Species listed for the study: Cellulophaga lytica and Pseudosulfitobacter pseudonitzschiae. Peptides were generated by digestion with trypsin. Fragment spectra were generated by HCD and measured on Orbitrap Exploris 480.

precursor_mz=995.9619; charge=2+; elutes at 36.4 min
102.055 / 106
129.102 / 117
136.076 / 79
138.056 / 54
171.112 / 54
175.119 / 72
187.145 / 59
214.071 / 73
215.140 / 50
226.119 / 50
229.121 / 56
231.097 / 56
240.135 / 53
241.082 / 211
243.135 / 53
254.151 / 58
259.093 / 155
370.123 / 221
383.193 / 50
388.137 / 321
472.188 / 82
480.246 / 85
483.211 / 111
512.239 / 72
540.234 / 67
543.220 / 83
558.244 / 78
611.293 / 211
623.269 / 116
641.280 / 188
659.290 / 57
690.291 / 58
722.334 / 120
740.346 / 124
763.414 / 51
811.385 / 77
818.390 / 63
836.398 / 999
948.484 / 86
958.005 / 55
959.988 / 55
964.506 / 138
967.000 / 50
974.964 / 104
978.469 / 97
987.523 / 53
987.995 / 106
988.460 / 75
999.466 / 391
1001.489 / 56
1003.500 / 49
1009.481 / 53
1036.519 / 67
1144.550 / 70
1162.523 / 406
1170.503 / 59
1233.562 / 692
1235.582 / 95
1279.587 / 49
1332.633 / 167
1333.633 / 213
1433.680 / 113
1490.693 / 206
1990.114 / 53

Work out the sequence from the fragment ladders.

In neutral form, the 2+ precursor at m/z 995.9619 has a mass of 1989.909 Da.

Stepping through the y ions from the C-terminus, beginning from water plus a proton (19.018):
y? 480.246: +461.228 = an open gap
y? 611.293: +131.047 = M
y? 836.398: +225.105 = tentatively P + Q, order unknown
y? 999.466: +163.068 = Y
y? 1162.523: +163.057 = Y
y? 1233.562: +71.039 = A
y? 1332.633: +99.071 = V
y? 1433.680: +101.047 = T
y? 1490.693: +57.013 = G
Subtract the last y ion from the whole peptide (MH+): 500.22 = an open gap

Starting from a proton (1.007), the b series reads from the N-terminus:
b2 259.093: +258.086 = possibly E + E
b3 388.137: +129.044 = E
b5 558.244: +170.107 = tentatively A + V, or G + L/I, order unknown
b6 659.290: +101.046 = T

Joining the ladders at b 388.137 and y 1490.693: 113.09 = L/I

Putting the steps together: {258.086}ELGTVAYY{225.105}M{461.228}. This is not a full sequence. Mass does not tell L from I, so L stands for either.

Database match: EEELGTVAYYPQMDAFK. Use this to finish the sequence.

EE accounts for the 258.086 gap (calc. 258.085).
PQ accounts for the 225.105 gap (calc. 225.111).
DAFK accounts for the 461.228 gap (calc. 461.227).
Calculated mass 1989.903 Da; observed 1989.909 Da.

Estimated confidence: 99%
Peak assignments: [(480.25, "y4"), (611.29, "y5"), (836.40, "y7"), (999.47, "y8"), (1162.52, "y9"), (1233.56, "y10"), (1332.63, "y11"), (1433.68, "y12"), (1490.69, "y13"), (259.09, "b2"), (388.14, "b3"), (558.24, "b5"), (659.29, "b6"), (129.10, "y1-H2O"), (818.39, "y7-H2O"), (241.08, "b2-H2O"), (370.12, "b3-H2O"), (483.21, "b4-H2O"), (540.23, "b5-H2O"), (641.28, "b6-H2O"), (740.35, "b7-H2O"), (811.39, "b8-H2O"), (102.06, "a1"), (231.10, "a2"), (171.11, "internal LG"), (215.14, "internal EL-CO"), (226.12, "internal PQ"), (243.14, "internal EL"), (472.19, "internal PQMD"), (690.29, "internal PQMDAF"), (136.08, "imm Y"), (1333.63, "y11 M+1")]